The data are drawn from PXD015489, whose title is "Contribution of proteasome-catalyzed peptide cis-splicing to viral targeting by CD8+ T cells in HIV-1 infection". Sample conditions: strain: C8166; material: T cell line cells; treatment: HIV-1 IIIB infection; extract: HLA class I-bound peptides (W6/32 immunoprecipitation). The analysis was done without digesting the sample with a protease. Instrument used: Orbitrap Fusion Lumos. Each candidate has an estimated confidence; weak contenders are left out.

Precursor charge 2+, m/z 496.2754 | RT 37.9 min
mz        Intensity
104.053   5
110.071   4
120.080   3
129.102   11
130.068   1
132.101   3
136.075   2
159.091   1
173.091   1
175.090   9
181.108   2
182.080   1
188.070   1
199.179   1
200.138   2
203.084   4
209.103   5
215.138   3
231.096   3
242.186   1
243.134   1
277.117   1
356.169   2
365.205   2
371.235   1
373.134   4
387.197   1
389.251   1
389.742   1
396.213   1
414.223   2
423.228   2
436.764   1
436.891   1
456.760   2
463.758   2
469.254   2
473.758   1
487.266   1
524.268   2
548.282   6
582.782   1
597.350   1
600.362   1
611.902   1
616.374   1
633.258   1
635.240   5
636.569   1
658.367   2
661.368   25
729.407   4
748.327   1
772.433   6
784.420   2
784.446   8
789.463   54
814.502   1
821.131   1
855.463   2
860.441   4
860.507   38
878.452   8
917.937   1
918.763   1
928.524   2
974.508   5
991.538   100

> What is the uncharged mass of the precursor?
990.536 Da, the result of (m/z minus 1.00728) times 2.

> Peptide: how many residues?
A total of 8 residues.

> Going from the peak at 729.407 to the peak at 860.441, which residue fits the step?
The step is 131.034; methionine (M) has residue mass 131.040 and matches it.

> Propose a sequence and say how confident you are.
MAKLREML (firm)

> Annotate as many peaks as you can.
132.101: y(1) | 548.282: y(4) | 661.368: y(5) | 789.463: y(6) | 860.507: y(7) | 203.084: b(2) | 600.362: b(5) | 729.407: b(6) | 365.205: b(6)^2 | 860.441: b(7) | 772.433: y(6)-NH3 | 175.090: a(2) | 487.266: precursor-H2O^2 | 991.538: precursor | 200.138: int. AK | 242.186: int. KL | 104.053: imm. M
Probably mixed in: HAFLKTEF (2+), giving 209.103: b(2) | 356.169: b(3) | 469.254: b(4) | 524.268: y(4) | 597.350: b(5) | 784.420: y(6) | 855.463: y(7)